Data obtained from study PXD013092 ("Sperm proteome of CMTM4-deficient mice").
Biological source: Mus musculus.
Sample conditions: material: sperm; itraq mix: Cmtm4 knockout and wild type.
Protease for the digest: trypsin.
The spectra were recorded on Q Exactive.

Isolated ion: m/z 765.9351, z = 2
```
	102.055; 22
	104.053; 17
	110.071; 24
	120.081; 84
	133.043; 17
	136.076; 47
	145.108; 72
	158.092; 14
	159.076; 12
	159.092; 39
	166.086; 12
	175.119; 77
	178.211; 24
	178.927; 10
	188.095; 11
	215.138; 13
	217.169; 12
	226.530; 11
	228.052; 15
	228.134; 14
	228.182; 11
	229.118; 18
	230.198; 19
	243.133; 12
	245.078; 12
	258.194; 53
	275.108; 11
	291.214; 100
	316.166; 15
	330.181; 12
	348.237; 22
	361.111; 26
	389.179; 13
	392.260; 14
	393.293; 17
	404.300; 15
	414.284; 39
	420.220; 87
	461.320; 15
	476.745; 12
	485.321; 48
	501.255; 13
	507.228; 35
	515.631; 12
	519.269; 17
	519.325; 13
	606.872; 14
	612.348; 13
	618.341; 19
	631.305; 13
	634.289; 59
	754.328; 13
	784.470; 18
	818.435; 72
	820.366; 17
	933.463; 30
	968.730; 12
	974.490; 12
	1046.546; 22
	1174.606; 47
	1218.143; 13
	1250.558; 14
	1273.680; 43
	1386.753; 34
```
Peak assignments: 175.119 y1 | 420.220 y4 | 818.435 y8 | 933.463 y9 | 1046.546 y10 | 1174.606 y12 | 1273.680 y13 | 258.194 b1 | 414.284 b3 | 485.321 b4 | 784.470 b7 | 158.092 y1-NH3 | 631.305 y6-NH3 | 230.198 a1 | 228.134 int. VGA | 145.108 tag ion
First choice: (+144.10)-LVGALDAVLDSSAR [high]
Theoretical neutral mass: 1529.8535 Da
Error: +1.4 ppm
Matched intensity: 40%
Cleavages seen: 9 of 13
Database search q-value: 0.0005
Precursor neutral mass: 1529.856 Da
Residues the ladder does not order: V8-D10, S11-A13